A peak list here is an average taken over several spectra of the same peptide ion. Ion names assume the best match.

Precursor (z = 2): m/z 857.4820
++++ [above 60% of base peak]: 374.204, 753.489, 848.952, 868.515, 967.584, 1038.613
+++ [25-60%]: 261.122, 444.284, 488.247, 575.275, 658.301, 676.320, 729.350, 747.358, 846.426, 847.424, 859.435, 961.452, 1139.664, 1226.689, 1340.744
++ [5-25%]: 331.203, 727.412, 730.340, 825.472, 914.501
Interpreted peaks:
331.203  y3
444.284  y4
753.489  y7
868.515  y8
967.584  y9
1038.613  y10
1139.664  y11
1226.689  y12
1340.744  y13
727.412  y14^2+
261.122  b2
374.204  b3
488.247  b4
575.275  b5
676.320  b6
747.358  b7
846.426  b8
961.452  b9
658.301  b6-H2O
729.350  b7-H2O
730.340  b7-NH3
825.472  prec-CH4SO^2+
848.952  prec-NH3^2+
Ranked matches:
1. M(ox)LINSTAVDPLVLGVR [confident]
Modifications: oxidation on M1; Monoisotopic mass: 1712.9495 Da; Matched intensity: 93%; Cleavages seen: 10 of 15

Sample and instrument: The sample was taken from Zea mays. Frag. method: CID.